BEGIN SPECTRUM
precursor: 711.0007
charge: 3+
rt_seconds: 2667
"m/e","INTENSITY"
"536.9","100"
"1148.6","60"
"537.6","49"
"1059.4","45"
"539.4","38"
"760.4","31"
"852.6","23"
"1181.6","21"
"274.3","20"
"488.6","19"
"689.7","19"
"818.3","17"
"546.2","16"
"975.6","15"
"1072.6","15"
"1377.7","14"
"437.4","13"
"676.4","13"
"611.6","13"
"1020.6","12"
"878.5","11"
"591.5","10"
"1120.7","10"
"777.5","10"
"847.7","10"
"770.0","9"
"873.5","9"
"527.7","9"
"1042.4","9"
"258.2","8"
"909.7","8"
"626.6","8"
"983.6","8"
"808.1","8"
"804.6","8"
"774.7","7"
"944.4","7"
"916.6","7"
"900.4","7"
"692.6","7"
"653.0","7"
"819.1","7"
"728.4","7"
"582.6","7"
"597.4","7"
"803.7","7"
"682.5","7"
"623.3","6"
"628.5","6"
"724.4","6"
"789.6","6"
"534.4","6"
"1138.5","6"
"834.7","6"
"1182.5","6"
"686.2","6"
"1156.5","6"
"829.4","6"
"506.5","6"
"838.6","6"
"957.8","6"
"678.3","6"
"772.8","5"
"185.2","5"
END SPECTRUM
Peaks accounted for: 539.4 y5, 676.4 y6, 777.5 y7, 878.5 y8, 975.6 y9, 488.6 y9^2+, 1072.6 y10, 536.9 y10^2+, 847.7 y15^2+, 916.6 y16^2+, 611.6 y16^3+, 437.4 b3, 597.4 b4, 829.4 b6, 944.4 b7, 1059.4 b8, 1156.5 b9, 760.4 y7-NH3, 527.7 y10-H2O^2+, 1042.4 b8-NH3, 1138.5 b9-H2O
Match: WLHC[+57.0215]MTDDPPTTHPPVAR
ID confidence: confident
Theoretical neutral mass: 2129.9775 Da | Error: +1.3 ppm | Intensity explained: 45% | Bond coverage: 11 of 17 | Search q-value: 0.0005

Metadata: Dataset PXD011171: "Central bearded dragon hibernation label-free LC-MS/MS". Origin (species): Pogona vitticeps. The peptides result from digestion with trypsin. The data come from Orbitrap Fusion Lumos. Fragments were measured at unit resolution, so match them within 0.5 m/z.